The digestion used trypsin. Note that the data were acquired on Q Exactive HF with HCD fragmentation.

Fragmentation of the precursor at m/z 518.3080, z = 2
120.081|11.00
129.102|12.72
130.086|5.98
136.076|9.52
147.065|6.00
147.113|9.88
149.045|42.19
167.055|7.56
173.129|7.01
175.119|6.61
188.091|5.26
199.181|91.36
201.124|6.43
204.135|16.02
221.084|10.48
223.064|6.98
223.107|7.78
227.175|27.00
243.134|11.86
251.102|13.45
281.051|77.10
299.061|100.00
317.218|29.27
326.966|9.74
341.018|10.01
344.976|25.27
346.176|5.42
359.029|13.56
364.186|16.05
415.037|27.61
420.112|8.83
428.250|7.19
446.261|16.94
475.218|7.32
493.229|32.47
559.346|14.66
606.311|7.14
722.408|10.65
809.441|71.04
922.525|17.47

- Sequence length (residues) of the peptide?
  Residue count: 9.

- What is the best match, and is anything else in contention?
  ILSYIEIGK - 99%

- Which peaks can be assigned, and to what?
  [(147.113, "y1"), (204.135, "y2"), (317.218, "y3"), (446.261, "y4"), (559.346, "y5"), (722.408, "y6"), (809.441, "y7"), (922.525, "y8"), (227.175, "b2"), (129.102, "y1-H2O"), (130.086, "y1-NH3"), (428.250, "y4-H2O"), (199.181, "a2"), (346.176, "int(LSY-H2O)"), (364.186, "int(LSY)"), (493.229, "int(SYIE)"), (136.076, "imm(Y)")]

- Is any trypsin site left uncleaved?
  Zero.

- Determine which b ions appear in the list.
  b2.

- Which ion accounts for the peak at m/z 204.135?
  m/z: 204.135 | Ion: y2 | Description: the last 2 residues (GK), charge 1+

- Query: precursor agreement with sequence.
  Against the calculated m/z of 518.3079, the error is +0.2 ppm.